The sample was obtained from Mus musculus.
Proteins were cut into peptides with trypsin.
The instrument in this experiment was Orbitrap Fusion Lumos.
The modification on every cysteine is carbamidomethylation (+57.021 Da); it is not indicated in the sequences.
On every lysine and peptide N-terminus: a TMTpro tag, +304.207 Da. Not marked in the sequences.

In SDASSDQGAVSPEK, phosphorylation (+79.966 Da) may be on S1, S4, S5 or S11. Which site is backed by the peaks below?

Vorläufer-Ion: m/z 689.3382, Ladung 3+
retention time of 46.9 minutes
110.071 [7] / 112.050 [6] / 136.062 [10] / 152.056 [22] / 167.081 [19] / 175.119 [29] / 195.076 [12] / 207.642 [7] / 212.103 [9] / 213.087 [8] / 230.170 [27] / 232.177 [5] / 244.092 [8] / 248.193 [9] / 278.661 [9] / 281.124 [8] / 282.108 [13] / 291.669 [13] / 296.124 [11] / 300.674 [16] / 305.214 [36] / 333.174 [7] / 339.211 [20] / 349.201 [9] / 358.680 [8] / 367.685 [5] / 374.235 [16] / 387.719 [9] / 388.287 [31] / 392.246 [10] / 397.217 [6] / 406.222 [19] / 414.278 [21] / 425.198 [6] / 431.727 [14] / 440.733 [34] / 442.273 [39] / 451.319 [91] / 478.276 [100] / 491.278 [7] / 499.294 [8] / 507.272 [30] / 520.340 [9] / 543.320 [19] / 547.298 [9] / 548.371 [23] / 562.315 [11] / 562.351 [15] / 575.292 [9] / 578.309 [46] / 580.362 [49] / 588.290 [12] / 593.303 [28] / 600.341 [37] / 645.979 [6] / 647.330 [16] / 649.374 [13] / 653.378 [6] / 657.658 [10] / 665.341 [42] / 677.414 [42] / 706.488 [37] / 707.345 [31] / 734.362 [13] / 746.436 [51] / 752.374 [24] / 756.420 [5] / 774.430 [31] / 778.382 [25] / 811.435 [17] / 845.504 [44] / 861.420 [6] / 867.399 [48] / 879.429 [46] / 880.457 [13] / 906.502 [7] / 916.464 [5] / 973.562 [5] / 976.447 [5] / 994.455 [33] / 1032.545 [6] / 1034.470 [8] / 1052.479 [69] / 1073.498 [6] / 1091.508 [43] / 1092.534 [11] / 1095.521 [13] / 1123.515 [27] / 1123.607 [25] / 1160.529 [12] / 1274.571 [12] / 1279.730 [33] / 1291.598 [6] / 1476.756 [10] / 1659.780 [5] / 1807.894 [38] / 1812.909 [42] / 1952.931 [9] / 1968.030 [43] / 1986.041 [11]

Supporting ion data: b6 at 867.399, b8 at 1052.479 and b9 at 1123.515. Fit: S11, not S5. b4 at 665.341, b6 at 867.399 and b8 at 1052.479 can be explained by S11 but not by S4. The observation of b3 at 578.309, b6 at 867.399 and b8 at 1052.479 is consistent with S11 and inconsistent with S1. The modification is on S11: SDASSDQGAVS(+79.97)PEK.

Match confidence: very high
Matched peaks:
y1: 451.319
y2: 580.362
y3: 677.414
y3++: 339.211
b1: 392.246
b2: 507.272
b3: 578.309
b4: 665.341
b5: 752.374
b6: 867.399
b8: 1052.479
b9: 1123.515
y2-H2O: 562.351
y4-H3PO4: 746.436
y5-H3PO4: 845.504
y7-H3PO4: 973.562
b4-H2O: 647.330
b5-H2O: 734.362
b8-H2O: 1034.470
b11-H3PO4: 1291.598
a9: 1095.521
intact tag: 305.214